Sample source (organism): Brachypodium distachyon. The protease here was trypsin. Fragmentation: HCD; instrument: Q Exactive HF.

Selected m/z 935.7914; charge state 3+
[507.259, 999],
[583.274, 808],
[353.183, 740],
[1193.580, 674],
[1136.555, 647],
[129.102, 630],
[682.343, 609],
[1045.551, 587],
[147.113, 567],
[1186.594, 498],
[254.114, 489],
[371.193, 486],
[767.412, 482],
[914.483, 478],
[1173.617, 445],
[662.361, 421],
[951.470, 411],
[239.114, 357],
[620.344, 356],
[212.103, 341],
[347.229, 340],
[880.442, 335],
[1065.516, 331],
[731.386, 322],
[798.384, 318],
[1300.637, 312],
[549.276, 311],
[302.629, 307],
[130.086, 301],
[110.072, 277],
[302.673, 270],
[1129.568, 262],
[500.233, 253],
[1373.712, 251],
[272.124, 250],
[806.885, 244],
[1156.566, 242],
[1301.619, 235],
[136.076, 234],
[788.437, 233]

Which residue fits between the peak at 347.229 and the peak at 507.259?
The two peaks differ by 160.030; this matches cysteine (C) with carbamidomethylation, residue mass 160.031.

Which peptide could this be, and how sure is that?
HTGPGVLSMANAGPNTNGSQFFIC[Carbamidomethyl]TVK
Confidence: very strong, 99%

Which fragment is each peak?
* 110.072 = imm H
* 129.102 = y1-H2O
* 130.086 = y1-NH3
* 147.113 = y1
* 212.103 = internal-PN
* 239.114 = b2
* 347.229 = y3
* 507.259 = y4
* 549.276 = b6
* 620.344 = y5
* 662.361 = b7
* 731.386 = b8-H2O
* 767.412 = y6
* 798.384 = y14-NH3++
* 806.885 = y14++
* 880.442 = b9
* 914.483 = y7
* 951.470 = b10
* 1065.516 = b11
* 1129.568 = y9
* 1136.555 = b12
* 1186.594 = y10
* 1193.580 = b13
* 1300.637 = y11